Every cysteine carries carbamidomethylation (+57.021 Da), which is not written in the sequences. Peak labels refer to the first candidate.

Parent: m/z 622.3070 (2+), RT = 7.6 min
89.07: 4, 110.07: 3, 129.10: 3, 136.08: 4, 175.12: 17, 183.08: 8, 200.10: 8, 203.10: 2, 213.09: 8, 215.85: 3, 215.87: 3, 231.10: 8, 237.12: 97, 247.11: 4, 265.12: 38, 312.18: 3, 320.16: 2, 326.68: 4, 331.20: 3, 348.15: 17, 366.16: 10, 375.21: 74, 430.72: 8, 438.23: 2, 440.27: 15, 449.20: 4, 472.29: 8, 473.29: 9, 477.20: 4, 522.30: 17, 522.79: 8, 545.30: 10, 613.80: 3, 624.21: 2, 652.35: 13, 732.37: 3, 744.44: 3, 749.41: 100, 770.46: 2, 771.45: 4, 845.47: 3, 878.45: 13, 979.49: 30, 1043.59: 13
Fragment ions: {"imm H": 110.07, "imm Y": 136.08, "y1": 175.12, "internal TE-CO": 203.10, "internal PD": 213.09, "internal TE": 231.10, "a2": 237.12, "b2-H2O": 247.11, "b2": 265.12, "y2": 312.18, "y5^2": 326.68, "b3-H2O": 348.15, "b3": 366.16, "y6^2": 375.21, "y7-H2O^2": 430.72, "internal PPDK": 438.23, "y3": 440.27, "b4-H2O": 477.20, "precursor-NH3^2": 613.80, "y5": 652.35, "y6-NH3": 732.37, "y6": 749.41, "y7": 878.45, "y8": 979.49}
Candidate: TYTEPPDKHR, high
PTMs: none
Molecular formula: C54H82N16O18
Theoretical neutral mass: 1242.5993 Da
Backbone bonds with an ion: 7 of 9
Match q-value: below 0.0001
Protein's organism: Frankia alni
Measured neutral mass: 1242.599 Da
Order not fixed by the main ion series: T1-Y2, P6-D7

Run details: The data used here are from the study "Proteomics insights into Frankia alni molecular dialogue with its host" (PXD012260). The sample was prepared from Frankia alni ACN14a. The sample: strain: ACN14a. The protease used was trypsin. MS instrument: Q Exactive.